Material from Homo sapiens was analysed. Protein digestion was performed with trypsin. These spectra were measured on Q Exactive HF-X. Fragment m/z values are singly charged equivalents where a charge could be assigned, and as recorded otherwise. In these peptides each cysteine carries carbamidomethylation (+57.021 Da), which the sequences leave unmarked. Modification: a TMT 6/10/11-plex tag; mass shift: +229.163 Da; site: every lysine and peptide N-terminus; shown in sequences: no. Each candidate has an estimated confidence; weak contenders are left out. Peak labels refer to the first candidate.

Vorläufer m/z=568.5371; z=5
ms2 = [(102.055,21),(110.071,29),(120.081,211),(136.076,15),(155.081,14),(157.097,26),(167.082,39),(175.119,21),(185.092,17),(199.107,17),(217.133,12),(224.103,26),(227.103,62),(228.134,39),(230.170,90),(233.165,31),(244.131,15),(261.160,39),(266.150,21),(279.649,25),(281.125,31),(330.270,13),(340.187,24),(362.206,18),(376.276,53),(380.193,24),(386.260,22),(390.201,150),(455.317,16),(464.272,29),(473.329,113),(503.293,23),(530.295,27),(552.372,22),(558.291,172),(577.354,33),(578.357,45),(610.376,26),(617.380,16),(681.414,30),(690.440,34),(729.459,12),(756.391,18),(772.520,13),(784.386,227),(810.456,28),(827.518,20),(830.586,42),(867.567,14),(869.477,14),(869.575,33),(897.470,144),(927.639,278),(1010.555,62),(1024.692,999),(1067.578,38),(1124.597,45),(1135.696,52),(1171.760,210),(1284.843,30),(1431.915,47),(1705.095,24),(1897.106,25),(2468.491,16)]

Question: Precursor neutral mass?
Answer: 2837.649 Da, i.e. (m/z − 1.00728) × 5.

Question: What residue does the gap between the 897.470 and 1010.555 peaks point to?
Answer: The two peaks differ by 113.085; this matches leucine or isoleucine (L/I), residue mass 113.084.

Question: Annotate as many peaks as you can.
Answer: y5+ (1024.692), y4+ (927.639), b5+ (784.386), imm F (120.081), y6+ (1171.760), b3+ (558.291), b1+ (390.201), b6+ (897.470), y2+ (473.329), intact tag (230.170), b7+ (1010.555), internal PE (227.103), y1+ (376.276), y8+ (1431.915), b9+ (1124.597), y3+ (830.586), internal LGG (228.134), internal PS-H2O (167.082), internal FL (261.160), b8+ (1067.578), internal FL-CO (233.165), y7+ (1284.843), a3+ (530.295), y13+++ (610.376), internal PS-CO (157.097), internal PEL (340.187), internal PPK (552.372), imm E (102.055), internal PAP (266.150), a5+ (756.391), a1+ (362.206), internal PS (185.092), internal PE-CO (199.107), y2-H2O+ (455.317), a6+ (869.477), internal GP (155.081)

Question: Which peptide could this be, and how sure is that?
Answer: CPAPELLGGPSVFLFPPKPK, 99%

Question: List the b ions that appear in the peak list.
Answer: b1, b3, b5, b6, b7, b8 and b9.

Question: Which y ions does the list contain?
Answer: y1, y2, y3, y4, y5, y6, y7, y8 and y13.